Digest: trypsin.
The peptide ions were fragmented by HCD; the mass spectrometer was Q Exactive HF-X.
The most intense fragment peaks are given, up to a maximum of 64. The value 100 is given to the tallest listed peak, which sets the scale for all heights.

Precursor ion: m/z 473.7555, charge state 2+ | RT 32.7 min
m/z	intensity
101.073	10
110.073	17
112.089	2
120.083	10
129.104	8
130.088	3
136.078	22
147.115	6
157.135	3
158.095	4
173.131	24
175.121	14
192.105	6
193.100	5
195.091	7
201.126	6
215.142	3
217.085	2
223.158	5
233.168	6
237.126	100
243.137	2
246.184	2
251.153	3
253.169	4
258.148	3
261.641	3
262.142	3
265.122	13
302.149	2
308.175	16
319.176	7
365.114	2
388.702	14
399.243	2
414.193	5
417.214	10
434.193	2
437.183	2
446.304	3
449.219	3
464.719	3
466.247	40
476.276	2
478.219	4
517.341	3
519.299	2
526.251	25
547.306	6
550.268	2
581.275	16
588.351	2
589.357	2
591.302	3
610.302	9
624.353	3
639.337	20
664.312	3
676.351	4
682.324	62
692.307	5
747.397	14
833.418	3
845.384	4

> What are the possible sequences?
IGHIGMYR 99%

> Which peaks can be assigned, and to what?
175.12 is y1 | 526.25 is y4 | 639.34 is y5 | 388.70 is y6++ | 833.42 is y7 | 417.21 is y7++ | 308.18 is b3 | 158.10 is y1-NH3 | 110.07 is imm. H | 112.09 is imm. R-NH3 | 136.08 is imm. Y